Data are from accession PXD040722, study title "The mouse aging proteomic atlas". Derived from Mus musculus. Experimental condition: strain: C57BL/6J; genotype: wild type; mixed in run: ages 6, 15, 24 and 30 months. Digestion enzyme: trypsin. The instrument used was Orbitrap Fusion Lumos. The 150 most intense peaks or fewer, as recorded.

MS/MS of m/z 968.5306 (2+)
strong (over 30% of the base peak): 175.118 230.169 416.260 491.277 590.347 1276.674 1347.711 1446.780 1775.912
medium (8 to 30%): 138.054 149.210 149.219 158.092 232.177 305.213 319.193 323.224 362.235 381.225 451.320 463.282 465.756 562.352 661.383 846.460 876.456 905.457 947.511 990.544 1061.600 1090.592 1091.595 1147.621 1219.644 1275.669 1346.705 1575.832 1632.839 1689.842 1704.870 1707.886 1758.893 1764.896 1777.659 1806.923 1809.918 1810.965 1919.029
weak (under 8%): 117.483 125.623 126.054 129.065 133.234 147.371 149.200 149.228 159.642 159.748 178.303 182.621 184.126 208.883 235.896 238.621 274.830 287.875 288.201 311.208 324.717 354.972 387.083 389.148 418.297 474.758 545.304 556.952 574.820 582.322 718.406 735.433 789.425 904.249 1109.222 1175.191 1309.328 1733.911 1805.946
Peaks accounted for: 175.118 -> y1, 288.201 -> y2, 416.260 -> y3, 545.304 -> y4, 789.425 -> y6, 876.456 -> y7, 1090.592 -> y9, 1275.669 -> y11, 1346.705 -> y12, 362.235 -> b1, 491.277 -> b2, 590.347 -> b3, 661.383 -> b4, 718.406 -> b5, 846.460 -> b6, 947.511 -> b7, 1147.621 -> b9, 158.092 -> y1-NH3, 463.282 -> a2, 562.352 -> a3, 389.148 -> int MEQ, 305.213 -> tag ion
Candidates, best first:
1. [TMTpro]-GEVAGQTLSLMEQLR (confidence 99%)
Mods: a TMTpro tag on the N-terminus
Protein's organism: Mus musculus
Precursor neutral mass: 1935.047 Da